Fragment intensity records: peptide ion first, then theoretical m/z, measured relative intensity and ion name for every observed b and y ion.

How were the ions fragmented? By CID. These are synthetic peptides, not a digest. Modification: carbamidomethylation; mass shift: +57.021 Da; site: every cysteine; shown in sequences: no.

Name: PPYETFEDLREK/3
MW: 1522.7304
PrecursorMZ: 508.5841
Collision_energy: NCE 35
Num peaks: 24
147.113 1 y1
273.174 31 y4^2+
276.155 1 y2
330.687 9 y5^2+
358.176 2 b3
395.209 5 y6^2+
432.257 17 y3
468.743 4 y7^2+
487.219 12 b4
519.267 6 y8^2+
545.341 20 y4
583.788 6 y9^2+
588.266 13 b5
624.798 4 b10^2+
660.367 21 y5
665.320 18 y10^2+
689.320 23 b11^2+
713.846 100 y11^2+
735.335 10 b6
789.410 11 y6
864.377 4 b7
936.479 1 y7
979.404 14 b8
1037.526 2 y8

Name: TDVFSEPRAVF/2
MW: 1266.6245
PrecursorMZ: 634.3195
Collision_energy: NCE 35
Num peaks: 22
217.082 7 b2
265.155 3 y2
316.150 27 b3
463.219 16 b4
466.727 1 b8^2+
476.748 3 y8^2+
492.293 3 y4
502.246 16 b9^2+
526.282 15 y9^2+
550.251 10 b5
551.780 100 b10^2+
583.796 1 y10^2+
589.346 87 y5
679.293 28 b6
718.388 20 y6
776.346 2 b7
805.420 60 y7
932.447 3 b8
952.489 45 y8
1003.484 13 b9
1051.557 8 y9
1102.553 19 b10

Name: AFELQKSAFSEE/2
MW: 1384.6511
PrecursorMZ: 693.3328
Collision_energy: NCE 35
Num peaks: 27
219.113 12 b2
277.103 10 y2
348.155 16 b3
364.135 32 y3
399.187 1 y7^2+
461.239 20 b4
463.217 6 y8^2+
511.203 36 y4
511.769 9 b9^2+
519.759 8 y9^2+
555.285 12 b10^2+
582.241 11 y5
584.280 32 y10^2+
589.298 36 b5
619.806 75 b11^2+
657.814 8 y11^2+
669.273 37 y6
717.393 25 b6
797.368 50 y7
804.425 20 b7
875.462 55 b8
925.426 40 y8
1022.531 100 b9
1038.510 34 y9
1109.563 27 b10
1167.553 20 y10
1238.605 13 b11

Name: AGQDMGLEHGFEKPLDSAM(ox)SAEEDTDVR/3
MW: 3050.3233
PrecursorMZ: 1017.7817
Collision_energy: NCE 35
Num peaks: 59
372.151 4 b4
389.214 2 y3
467.709 1 y8^2+
470.203 1 b9^2+
490.262 9 y4
503.192 3 b5
511.225 1 y9^2+
560.213 1 b6
584.743 2 y10^2+
605.289 6 y5
620.262 1 y11^2+
636.769 2 b12^2+
663.778 2 y12^2+
673.297 3 b7
700.817 7 b13^2+
721.291 3 y13^2+
734.332 9 y6
749.343 3 b14^2+
777.833 6 y14^2+
802.340 6 b8
805.885 6 b15^2+
826.359 18 y15^2+
863.374 54 y7
890.407 29 y16^2+
906.915 6 b17^2+
934.411 11 y8
939.399 17 b9
942.433 15 b18^2+
954.928 8 y17^2+
996.420 100 b10
1021.443 3 y9
1028.462 7 y18^2+
1056.973 12 y19^2+
1059.467 4 b20^2+
1094.985 4 b21^2+
1125.503 21 y20^2+
1143.489 10 b11
1159.507 4 b22^2+
1168.479 16 y10
1190.024 11 y21^2+
1224.028 10 b23^2+
1239.516 10 y11
1246.566 3 y22^2+
1272.531 28 b12
1275.077 14 y23^2+
1281.542 18 b24^2+
1326.548 27 y12
1332.065 4 b25^2+
1340.597 13 y24^2+
1389.579 94 b26^2+
1398.110 2 y25^2+
1400.626 19 b13
1439.113 4 b27^2+
1441.575 8 y13
1462.140 1 y26^2+
1490.650 1 y27^2+
1554.659 3 y14
1651.712 7 y15
1725.790 2 b16

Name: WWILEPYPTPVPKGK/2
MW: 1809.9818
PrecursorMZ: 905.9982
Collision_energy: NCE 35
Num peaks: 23
373.166 15 b2
429.282 16 y4
486.250 11 b3
542.313 5 y10^2+
599.334 6 b4
625.403 8 y6
663.377 6 y12^2+
719.919 8 y13^2+
728.377 13 b5
812.958 2 y14^2+
823.504 12 y8
825.429 2 b6
832.945 1 b14^2+
986.567 2 y9
988.493 4 b7
1083.620 100 y10
1085.546 3 b8
1186.593 4 b9
1212.662 20 y11
1325.746 19 y12
1382.714 14 b11
1438.830 12 y13
1607.862 2 b13

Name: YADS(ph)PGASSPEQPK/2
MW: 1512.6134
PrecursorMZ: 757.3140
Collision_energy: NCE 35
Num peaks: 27
235.108 9 b2
244.166 27 y2
350.135 10 b3
372.224 12 y3
386.695 2 y7^2+
450.725 1 y9^2+
499.251 14 y10^2+
501.267 5 y4
517.133 13 b4
582.750 17 y11^2+
598.320 100 y5
614.186 2 b5
640.264 12 y12^2+
671.207 6 b6
675.782 7 y13^2+
685.352 61 y6
742.244 15 b7
772.384 88 y7
829.276 4 b8
843.421 16 y8
900.442 10 y9
916.308 7 b9
997.495 93 y10
1142.404 12 b11
1164.493 10 y11
1270.462 27 b12
1279.520 3 y12

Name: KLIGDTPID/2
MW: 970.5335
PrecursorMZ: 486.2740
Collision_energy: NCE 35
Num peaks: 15
242.186 5 b2
247.129 14 y2
344.182 29 y3
355.270 25 b3
363.213 22 b7^2+
412.292 7 b4
419.755 100 b8^2+
445.229 52 y4
527.319 52 b5
560.256 1 y5
617.278 16 y6
628.366 31 b6
725.419 16 b7
730.362 11 y7
838.503 85 b8

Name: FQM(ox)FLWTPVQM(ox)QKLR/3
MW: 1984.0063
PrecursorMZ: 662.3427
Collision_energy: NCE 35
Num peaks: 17
276.134 16 b2
288.203 1 y2
423.170 7 b3
508.289 16 y8^2+
558.813 19 y9^2+
570.238 5 b4
651.853 43 y10^2+
683.322 6 b5
691.392 1 y5
708.395 20 y11^2+
781.929 41 y12^2+
819.451 2 y6
855.447 100 y13^2+
869.401 4 b6
919.476 2 y14^2+
970.449 2 b7
1015.572 4 y8